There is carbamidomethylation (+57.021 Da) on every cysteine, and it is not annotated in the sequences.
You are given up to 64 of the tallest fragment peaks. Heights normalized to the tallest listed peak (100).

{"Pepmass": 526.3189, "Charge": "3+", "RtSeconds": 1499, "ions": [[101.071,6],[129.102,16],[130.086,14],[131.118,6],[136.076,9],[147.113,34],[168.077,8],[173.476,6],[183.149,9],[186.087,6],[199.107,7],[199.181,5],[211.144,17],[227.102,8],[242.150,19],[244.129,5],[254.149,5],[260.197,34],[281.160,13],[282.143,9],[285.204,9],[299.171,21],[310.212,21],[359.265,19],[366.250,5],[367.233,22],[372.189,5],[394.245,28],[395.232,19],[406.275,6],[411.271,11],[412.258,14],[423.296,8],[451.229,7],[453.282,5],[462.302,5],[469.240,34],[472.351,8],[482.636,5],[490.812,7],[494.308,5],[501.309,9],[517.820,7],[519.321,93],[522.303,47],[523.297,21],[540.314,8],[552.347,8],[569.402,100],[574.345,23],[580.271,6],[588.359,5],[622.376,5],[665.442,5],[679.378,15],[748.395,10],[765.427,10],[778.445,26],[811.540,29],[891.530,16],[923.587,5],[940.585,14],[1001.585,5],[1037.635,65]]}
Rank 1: QGLLQPEK[GG]PIVLK [low] / QGILQPEK[GG]PIVLK [low]
I/L variants: identical fragment masses.
Peak annotations, taking the likeliest candidate: 101.07: a1, 129.10: y1-H2O, 130.09: y1-NH3, 147.11: y1, 168.08: b2-H2O, 183.15: PI-CO internal, 186.09: b2, 199.11: PE-CO internal, 211.14: PI internal, 227.10: PE internal, 242.15: LQ internal, 260.20: y2, 281.16: b3-H2O, 282.14: b3-NH3, 285.20: y5(2+), 299.17: b3, 310.21: PIV internal, 359.27: y3, 372.19: EK[GG] internal, 394.25: b4-H2O, 395.23: b4-NH3, 406.28: y6(2+), 412.26: b4, 423.30: PIVL internal, 451.23: PEK[GG]-H2O internal, 453.28: K[GG]PI internal, 469.24: PEK[GG] internal, 472.35: y4, 519.32: y8(2+), 522.30: b5-H2O, 540.31: b5, 552.35: K[GG]PIV internal, 569.40: y5, 574.35: y9-H2O(2+), 679.38: PEK[GG]PI internal, 748.40: b7-H2O, 778.45: PEK[GG]PIV internal, 811.54: y6, 940.59: y7, 1037.64: y8

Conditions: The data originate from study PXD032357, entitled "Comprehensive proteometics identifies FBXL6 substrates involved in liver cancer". The origin of the sample is Mus musculus. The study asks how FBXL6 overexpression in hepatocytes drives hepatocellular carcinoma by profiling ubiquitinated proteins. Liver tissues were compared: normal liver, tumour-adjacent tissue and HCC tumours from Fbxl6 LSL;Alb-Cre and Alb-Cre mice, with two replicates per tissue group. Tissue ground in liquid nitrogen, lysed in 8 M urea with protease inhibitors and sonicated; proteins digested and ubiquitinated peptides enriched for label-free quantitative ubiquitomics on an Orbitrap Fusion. Sample details: material: liver tissue; health: normal tissue. Enzyme: trypsin. The mass spectrometer used was Orbitrap Fusion, with HCD as the fragmentation method.